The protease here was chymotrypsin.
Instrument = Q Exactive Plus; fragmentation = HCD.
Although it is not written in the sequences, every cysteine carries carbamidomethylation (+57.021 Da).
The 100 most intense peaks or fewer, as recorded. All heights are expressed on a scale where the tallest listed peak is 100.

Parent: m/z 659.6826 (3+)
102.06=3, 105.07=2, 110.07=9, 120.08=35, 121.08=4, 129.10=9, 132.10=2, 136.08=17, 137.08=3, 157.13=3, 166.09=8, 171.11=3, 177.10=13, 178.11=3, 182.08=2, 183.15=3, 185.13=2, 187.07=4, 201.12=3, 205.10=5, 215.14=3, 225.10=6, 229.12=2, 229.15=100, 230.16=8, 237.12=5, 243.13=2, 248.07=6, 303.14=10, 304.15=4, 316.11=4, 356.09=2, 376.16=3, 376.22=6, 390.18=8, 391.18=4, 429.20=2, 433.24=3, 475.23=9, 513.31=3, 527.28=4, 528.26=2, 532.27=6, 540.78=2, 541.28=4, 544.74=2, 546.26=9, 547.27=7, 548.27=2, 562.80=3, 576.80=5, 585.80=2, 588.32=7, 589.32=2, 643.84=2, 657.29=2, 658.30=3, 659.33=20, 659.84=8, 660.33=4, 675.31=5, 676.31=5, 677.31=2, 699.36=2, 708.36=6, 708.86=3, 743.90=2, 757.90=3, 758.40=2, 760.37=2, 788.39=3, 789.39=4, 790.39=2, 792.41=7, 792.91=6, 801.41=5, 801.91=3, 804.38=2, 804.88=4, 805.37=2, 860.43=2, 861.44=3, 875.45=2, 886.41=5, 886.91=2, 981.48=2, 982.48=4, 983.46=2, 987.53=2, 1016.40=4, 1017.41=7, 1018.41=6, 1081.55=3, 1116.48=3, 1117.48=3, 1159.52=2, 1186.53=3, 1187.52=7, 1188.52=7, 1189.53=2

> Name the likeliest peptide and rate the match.
SCKVIGDKVLGEEVSFPL (99%)

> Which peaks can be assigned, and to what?
imm(E) 102.06 | imm(F) 120.08 | imm(F) 13C 121.08 | y1 132.10 | internal IG 171.11 | internal GE 187.07 | b4-H2O++ 229.12 | y2 229.15 | y2 13C 230.16 | b2 248.07 | internal GEE 316.11 | b3 376.16 | y3 376.22 | internal LGEE 429.20 | b4 475.23 | b5 588.32 | b5 13C 589.32 | b12++ 643.84 | b13-H2O++ 699.36 | b13++ 708.36 | b13++ 13C 708.86 | b14++ 757.90 | b14++ 13C 758.40 | b7 760.37 | b15-H2O++ 792.41 | b15-H2O++ 13C 792.91 | b15++ 801.41 | b15++ 13C 801.91 | b9 987.53

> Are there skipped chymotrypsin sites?
1, on the C-terminal side of L10.

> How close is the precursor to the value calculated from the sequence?
With a calculated m/z of 659.6836, the error comes to -1.5 ppm.

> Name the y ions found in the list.
y1, y2 and y3.